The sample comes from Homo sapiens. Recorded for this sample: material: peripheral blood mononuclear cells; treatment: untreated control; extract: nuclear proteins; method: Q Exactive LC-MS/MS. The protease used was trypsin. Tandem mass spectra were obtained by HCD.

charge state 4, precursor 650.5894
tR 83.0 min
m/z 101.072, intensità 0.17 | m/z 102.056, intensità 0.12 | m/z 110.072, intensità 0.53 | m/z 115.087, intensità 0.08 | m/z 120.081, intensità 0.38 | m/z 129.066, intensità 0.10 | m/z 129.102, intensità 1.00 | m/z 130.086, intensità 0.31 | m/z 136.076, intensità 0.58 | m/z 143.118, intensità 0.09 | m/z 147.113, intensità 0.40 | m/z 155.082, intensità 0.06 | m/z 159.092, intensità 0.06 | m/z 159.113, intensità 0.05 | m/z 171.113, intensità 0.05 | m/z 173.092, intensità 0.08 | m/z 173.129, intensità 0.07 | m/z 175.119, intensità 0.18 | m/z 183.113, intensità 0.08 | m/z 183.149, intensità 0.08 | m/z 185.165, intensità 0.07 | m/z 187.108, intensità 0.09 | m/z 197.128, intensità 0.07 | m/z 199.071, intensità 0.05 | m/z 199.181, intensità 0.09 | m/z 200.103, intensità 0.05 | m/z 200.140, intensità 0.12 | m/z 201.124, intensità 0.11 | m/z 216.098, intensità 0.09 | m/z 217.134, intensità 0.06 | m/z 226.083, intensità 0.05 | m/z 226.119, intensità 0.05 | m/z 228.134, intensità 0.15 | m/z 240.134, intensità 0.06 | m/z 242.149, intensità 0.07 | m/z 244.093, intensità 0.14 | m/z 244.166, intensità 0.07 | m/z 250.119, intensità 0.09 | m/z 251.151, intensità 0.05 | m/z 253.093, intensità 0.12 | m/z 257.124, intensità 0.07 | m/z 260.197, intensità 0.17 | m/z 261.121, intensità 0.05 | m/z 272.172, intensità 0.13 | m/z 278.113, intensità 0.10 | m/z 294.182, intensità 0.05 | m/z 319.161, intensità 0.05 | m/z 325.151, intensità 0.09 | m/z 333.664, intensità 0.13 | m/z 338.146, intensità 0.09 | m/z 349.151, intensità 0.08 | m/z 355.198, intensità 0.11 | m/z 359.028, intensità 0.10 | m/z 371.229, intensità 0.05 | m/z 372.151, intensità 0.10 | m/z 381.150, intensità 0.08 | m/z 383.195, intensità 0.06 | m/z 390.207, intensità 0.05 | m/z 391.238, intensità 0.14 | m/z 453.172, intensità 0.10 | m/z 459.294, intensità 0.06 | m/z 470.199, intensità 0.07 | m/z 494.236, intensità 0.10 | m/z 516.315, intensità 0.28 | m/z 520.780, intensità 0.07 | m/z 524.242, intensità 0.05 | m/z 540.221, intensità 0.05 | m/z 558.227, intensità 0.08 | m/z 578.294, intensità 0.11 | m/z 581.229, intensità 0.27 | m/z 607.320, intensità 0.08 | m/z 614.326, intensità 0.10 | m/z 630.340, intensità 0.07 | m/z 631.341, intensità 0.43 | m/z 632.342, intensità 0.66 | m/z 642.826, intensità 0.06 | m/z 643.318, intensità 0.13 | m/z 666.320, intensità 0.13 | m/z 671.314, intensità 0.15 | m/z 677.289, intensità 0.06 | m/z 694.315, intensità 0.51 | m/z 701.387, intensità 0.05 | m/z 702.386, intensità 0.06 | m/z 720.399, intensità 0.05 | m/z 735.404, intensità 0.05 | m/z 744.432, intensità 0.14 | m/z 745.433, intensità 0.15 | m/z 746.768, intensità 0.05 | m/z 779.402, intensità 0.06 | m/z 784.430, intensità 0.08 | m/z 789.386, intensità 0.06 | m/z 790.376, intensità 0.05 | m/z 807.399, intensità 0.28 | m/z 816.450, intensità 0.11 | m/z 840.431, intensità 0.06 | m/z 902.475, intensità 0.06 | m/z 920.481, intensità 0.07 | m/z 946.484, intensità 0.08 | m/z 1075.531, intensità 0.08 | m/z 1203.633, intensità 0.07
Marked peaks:
147.113	y1
260.197	y2
459.294	y4
516.315	y5
631.341	y6
744.432	y7
946.484	y9
1075.531	y10
1203.633	y11
840.431	y15^2
338.146	b3
453.172	b4
581.229	b5
694.315	b6
807.399	b7
920.481	b8
129.102	y1-H2O
130.086	y1-NH3
371.229	y3-NH3
677.289	b6-NH3
789.386	b7-H2O
790.376	b7-NH3
902.475	b8-H2O
173.092	a2
666.320	a6
779.402	a7
244.093	int(N(+0.98)GA)
257.124	int(GAQ)
349.151	int(NYA)
372.151	int(N(+0.98)GAQ)
381.150	int(HDQ)
494.236	int(HDQL)
101.072	immonium Q
102.056	immonium E
110.072	immonium H
136.076	immonium Y
What it could be:
1) AEHDQLLLNYAKKESDLN(+0.98)GAQIK | firm
Mods: deamidation on N18
Elemental formula: C113H183N31O39
Theoretical neutral mass: 2598.3289 Da
Backbone bonds with an ion: 15 of 22
Protein: Lamin-B1 (LMNB1, P20700)
Protein's organism: Homo sapiens
Observed mass: 2598.328 Da